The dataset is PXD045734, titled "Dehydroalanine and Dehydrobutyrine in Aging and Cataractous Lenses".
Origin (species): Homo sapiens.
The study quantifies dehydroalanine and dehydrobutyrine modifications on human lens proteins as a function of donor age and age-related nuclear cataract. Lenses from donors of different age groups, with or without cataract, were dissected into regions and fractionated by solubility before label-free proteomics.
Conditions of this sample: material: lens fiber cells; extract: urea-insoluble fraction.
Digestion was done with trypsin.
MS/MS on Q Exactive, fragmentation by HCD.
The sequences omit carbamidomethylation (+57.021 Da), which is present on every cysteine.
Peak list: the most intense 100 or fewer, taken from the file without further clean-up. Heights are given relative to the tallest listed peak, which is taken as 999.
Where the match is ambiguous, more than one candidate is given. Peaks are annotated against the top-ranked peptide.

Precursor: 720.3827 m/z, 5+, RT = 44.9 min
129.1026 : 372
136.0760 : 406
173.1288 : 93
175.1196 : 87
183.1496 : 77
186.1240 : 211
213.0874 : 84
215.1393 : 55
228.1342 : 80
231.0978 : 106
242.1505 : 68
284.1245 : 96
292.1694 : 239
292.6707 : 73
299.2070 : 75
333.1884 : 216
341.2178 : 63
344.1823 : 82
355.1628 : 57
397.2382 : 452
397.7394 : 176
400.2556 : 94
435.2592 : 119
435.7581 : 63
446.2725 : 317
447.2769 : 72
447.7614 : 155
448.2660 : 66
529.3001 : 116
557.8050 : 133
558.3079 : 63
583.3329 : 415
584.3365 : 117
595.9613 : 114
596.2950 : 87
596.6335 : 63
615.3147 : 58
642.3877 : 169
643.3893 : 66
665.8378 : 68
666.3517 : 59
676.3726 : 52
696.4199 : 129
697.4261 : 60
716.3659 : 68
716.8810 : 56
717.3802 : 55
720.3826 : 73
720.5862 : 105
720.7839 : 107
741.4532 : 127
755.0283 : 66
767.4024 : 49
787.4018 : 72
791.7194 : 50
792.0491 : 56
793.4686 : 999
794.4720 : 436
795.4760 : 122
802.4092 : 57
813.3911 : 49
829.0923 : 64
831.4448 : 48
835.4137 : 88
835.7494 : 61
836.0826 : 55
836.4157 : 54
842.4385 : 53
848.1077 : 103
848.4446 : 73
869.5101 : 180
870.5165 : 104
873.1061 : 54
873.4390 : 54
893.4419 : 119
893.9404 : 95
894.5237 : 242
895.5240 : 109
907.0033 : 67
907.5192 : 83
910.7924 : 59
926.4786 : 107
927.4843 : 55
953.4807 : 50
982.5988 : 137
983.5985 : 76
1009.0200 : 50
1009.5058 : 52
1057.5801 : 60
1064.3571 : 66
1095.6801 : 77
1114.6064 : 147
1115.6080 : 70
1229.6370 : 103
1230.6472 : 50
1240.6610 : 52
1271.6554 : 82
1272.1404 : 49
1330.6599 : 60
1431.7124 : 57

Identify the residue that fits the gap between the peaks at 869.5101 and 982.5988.
A residue mass of 113.0841, that of leucine or isoleucine (L/I), matches the observed gap of 113.0887.

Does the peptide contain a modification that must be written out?
Yes, modified as follows: deamidation on N23.

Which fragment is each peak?
- 793.4686: y7
- 397.2382: y7 2+
- 794.4720: y7 M+1
- 583.3329: y5
- 136.0760: imm(Y)
- 446.2725: y4
- 894.5237: y8
- 292.1694: y5 2+
- 333.1884: y3
- 186.1240: internal-GK
- 869.5101: b8
- 397.7394: y7 2+ M+1
- 642.3877: b6
- 447.7614: y8 2+
- 1114.6064: y10
- 982.5988: b9
- 557.8050: y10 2+
- 696.4199: y6
- 741.4532: b7
- 795.4760: y7 M+2
- 893.4419: y17 2+
- 435.2592: b8 2+
- 584.3365: y5 M+1
- 529.3001: b5
- 595.9613: y17 3+
- 895.5240: y8 M+1
- 720.7839: precursor 5+ M+2
- 231.0978: internal-TE
- 720.5862: precursor 5+ M+1
- 870.5165: b8 M+1
- 1229.6370: y11
- 284.1245: internal-PDA
- 893.9404: y17 2+ M+1
- 400.2556: b4
- 596.2950: y17 3+ M+1
- 175.1196: y1
- 213.0874: internal-PD
- 344.1823: internal-TEI
- 228.1342: internal-VQ
- 1095.6801: b10
- 983.5985: b9 M+1
- 299.2070: b3
- 720.3826: precursor 5+
- 292.6707: y5 2+ M+1
- 787.4018: y15 2+
- 447.2769: y4 M+1
- 1115.6080: y10 M+1
- 242.1505: internal-QL
- 665.8378: y12 2+
- 716.3659: y13 2+
- 907.0033: b16 2+
- 643.3893: b6 M+1
- 448.2660: y8 2+ M+1
- 435.7581: b8 2+ M+1
- 341.2178: internal-IVQ
- 596.6335: y17 3+ M+2
- 558.3079: y10 2+ M+1
- 1057.5801: y9
- 697.4261: y6 M+1
- 1330.6599: y12
- 615.3147: y11 2+
- 355.1628: internal-PDAA
- 1431.7124: y13
- 1230.6472: y11 M+1

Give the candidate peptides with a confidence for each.
LGKTEIVQLLLQHMAHPDAATTN(+0.98)GYTPLHISAR (prob. 99%)

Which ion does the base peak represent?
m/z: 793.4686 | Ion: y7 | Description: the last 7 residues (PLHISAR), charge 1+

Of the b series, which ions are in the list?
b3, b4, b5, b6, b7, b8, b9, b10 and b16.

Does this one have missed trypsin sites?
1; cleavage was missed after K3.